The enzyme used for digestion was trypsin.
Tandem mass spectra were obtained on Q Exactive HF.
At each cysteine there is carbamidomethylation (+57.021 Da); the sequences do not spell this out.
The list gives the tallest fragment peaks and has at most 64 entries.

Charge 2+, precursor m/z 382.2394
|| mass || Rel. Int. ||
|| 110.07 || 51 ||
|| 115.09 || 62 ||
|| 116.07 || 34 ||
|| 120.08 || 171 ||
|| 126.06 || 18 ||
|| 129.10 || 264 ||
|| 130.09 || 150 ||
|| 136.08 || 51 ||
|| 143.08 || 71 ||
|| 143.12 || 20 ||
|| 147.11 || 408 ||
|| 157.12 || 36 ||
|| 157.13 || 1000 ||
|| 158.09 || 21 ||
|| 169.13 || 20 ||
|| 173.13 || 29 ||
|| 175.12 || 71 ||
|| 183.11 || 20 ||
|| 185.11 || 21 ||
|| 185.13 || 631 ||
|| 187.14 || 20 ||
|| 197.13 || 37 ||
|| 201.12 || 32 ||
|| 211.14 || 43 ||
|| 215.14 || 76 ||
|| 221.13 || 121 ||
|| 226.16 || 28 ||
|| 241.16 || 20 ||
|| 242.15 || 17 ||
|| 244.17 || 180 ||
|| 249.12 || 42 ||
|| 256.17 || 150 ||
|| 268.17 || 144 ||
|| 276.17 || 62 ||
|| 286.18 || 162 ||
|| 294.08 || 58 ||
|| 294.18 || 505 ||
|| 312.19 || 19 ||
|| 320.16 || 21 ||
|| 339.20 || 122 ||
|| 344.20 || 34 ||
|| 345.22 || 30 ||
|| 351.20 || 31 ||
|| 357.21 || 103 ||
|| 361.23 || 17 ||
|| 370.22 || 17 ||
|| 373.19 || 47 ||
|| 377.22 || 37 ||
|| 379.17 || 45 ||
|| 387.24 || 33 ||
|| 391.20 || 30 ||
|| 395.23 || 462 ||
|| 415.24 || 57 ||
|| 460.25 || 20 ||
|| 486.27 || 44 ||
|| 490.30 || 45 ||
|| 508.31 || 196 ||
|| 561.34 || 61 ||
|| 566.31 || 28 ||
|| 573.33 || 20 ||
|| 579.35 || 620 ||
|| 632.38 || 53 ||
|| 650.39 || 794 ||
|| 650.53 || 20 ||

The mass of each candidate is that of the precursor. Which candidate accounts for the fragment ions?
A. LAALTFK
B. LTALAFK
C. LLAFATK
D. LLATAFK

Option A, LAALTFK. Match counts for b and y ions: 8 for A, 5 for B, 2 for C and 3 for D.

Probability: 0.99
Peak identities: 115.09 -> internal AA-CO, 120.08 -> F immonium, 129.10 -> y1-H2O, 130.09 -> y1-NH3, 143.08 -> internal AA, 147.11 -> y1, 157.13 -> a2, 185.13 -> b2, 187.14 -> internal LT-CO, 197.13 -> internal LT-H2O, 215.14 -> internal LT, 221.13 -> internal TF-CO, 249.12 -> internal TF, 256.17 -> b3, 268.17 -> internal ALT-H2O, 276.17 -> y2-H2O, 286.18 -> internal ALT, 294.18 -> y2, 357.21 -> internal AALT, 377.22 -> y3-H2O, 395.23 -> y3, 490.30 -> y4-H2O, 508.31 -> y4, 561.34 -> y5-H2O, 579.35 -> y5, 632.38 -> y6-H2O, 650.39 -> y6